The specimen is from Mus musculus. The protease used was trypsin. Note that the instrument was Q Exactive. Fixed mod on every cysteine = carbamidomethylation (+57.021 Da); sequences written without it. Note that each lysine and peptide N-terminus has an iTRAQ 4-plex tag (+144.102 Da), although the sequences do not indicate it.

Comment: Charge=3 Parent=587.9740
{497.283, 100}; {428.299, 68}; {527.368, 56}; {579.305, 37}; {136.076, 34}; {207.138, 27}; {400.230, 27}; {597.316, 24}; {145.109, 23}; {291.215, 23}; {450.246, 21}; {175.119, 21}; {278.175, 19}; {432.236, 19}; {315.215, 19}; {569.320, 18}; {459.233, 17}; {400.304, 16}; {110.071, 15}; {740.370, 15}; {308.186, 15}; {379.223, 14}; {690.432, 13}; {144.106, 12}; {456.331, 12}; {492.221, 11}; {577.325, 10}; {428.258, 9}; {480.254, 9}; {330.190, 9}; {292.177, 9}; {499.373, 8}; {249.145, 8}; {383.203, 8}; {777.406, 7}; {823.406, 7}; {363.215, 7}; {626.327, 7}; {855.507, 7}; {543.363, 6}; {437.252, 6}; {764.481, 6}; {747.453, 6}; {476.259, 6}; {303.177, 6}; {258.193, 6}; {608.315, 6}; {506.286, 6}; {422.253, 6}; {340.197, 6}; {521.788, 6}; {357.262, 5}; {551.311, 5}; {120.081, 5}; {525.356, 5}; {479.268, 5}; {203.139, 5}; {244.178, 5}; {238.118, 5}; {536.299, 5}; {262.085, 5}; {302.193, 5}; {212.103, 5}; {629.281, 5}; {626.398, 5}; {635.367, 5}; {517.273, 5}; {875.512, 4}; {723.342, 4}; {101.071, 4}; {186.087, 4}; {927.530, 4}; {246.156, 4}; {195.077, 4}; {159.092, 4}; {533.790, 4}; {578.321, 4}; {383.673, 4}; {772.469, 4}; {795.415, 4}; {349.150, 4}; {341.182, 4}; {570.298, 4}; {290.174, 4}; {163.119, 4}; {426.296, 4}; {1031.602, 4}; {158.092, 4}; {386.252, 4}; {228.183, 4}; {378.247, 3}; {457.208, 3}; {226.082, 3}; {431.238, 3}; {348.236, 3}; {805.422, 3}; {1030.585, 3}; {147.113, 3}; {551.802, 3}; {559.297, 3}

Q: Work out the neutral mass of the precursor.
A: 1760.900 Da, the result of (m/z minus 1.00728) times 3.

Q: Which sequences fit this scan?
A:
1. VALVYGQM[Oxidation]NEPPGAR - confident, 99%

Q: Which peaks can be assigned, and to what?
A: immonium Q 101.071, immonium Y 136.076, whole tag 145.109, y1-NH3 158.092, y1 175.119, GQ internal 186.087, b1 244.178, y2 246.156, y5^2 249.145, M[Oxidation]N internal 262.085, y3 303.177, b2 315.215, YGQ internal 349.150, y4-NH3 383.203, y4 400.230, a3 400.304, b3 428.299, y5-NH3 480.254, y5 497.283, a4 499.373, b4 527.368, y6-H2O 608.315, y6 626.327, b5 690.432, y7-NH3 723.342, y7 740.370, b6 747.453, y8-CH4SO 823.406, b7 875.512

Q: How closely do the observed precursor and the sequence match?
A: We calculate m/z 587.9740, so the error is 0.0 ppm.

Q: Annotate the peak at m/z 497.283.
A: The signal at m/z 497.283 is annotated y5: the last 5 residues (PPGAR), charge 1+.

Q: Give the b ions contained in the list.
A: b1, b2, b3, b4, b5, b6 and b7.